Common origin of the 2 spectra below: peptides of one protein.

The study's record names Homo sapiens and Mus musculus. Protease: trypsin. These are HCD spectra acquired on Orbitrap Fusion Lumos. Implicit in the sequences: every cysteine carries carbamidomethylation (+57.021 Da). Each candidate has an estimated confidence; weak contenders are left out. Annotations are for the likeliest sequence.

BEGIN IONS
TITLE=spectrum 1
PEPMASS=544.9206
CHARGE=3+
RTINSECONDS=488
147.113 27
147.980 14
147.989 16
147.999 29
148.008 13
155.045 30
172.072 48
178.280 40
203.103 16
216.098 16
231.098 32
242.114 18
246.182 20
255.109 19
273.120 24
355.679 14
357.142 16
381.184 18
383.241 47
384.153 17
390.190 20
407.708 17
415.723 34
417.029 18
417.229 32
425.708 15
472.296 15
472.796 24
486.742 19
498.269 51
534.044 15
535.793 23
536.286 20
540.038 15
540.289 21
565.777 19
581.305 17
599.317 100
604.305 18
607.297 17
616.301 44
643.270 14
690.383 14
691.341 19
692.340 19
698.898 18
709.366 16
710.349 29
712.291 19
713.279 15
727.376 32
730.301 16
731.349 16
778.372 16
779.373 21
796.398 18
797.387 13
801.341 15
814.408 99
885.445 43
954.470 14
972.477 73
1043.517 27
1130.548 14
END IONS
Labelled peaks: 147.113 is y1 +K, 246.182 is y2 +V, 383.241 is y3 +H, 498.269 is y4 +N(+0.98), 599.317 is y5 +T, 727.376 is y6 +Q, 814.408 is y7 +S, 407.708 is y7++, 885.445 is y8 +A, 972.477 is y9 +S, 486.742 is y9++, 1043.517 is y10 +A, 1130.548 is y11 +S, 565.777 is y11++, 616.301 is y12++ +T, 731.349 is y14++ +TE, 172.072 is b2 +GN, 273.120 is b3 +T, 581.305 is y5-H2O, 709.366 is y6-H2O, 710.349 is y6-NH3, 355.679 is y6-NH3++, 796.398 is y7-H2O, 797.387 is y7-NH3, 954.470 is y9-H2O, 607.297 is y12-H2O++, 155.045 is b2-NH3, 255.109 is b3-H2O, 384.153 is b4-H2O, 643.270 is b7-H2O, 730.301 is b8-H2O, 801.341 is b9-H2O, 203.103 is int. TE-CO, 216.098 is int. NT, 231.098 is int. TE
Peptide matches: {"GNTETSASASQTN(+0.98)HVK": "99%"}

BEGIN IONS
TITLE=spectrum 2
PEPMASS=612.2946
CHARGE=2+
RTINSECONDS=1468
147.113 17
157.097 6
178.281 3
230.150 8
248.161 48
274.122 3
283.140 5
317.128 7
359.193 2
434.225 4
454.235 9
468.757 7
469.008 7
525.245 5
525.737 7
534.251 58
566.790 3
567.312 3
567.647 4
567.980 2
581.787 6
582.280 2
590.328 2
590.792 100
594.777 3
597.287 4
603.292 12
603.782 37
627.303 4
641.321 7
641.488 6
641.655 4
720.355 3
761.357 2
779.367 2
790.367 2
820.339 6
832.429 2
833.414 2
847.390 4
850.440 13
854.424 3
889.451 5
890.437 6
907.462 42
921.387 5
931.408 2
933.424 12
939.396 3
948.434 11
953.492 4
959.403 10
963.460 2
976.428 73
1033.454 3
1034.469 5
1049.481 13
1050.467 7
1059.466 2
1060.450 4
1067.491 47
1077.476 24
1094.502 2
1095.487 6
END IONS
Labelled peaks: 147.113 is y1 +K, 248.161 is y2 +T, 434.225 is y4 +GE, 597.287 is y5 +Y, 850.440 is y7 +PR, 907.462 is y8 +G, 454.235 is y8++, 1067.491 is y9 +C, 534.251 is y9++, 157.097 is b1 +(+43.01)-I, 317.128 is b2 +C, 627.303 is b5 +GPR, 790.367 is b6 +Y, 847.390 is b7 +G, 976.428 is b8 +E, 1077.476 is b9 +T, 230.150 is y2-H2O, 359.193 is y3-H2O, 832.429 is y7-H2O, 833.414 is y7-NH3, 889.451 is y8-H2O, 890.437 is y8-NH3, 1049.481 is y9-H2O, 1050.467 is y9-NH3, 525.245 is y9-H2O++, 525.737 is y9-NH3++, 959.403 is b8-NH3, 1059.466 is b9-H2O, 1060.450 is b9-NH3, 948.434 is a8, 603.292 is precursor-H2O++, 603.782 is precursor-NH3++
Peptide matches: {"(+43.01)-ICGPRYGETK": "90%"}

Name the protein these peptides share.
Cyclin-dependent kinase 13 (CDK13, Q14004, Homo sapiens).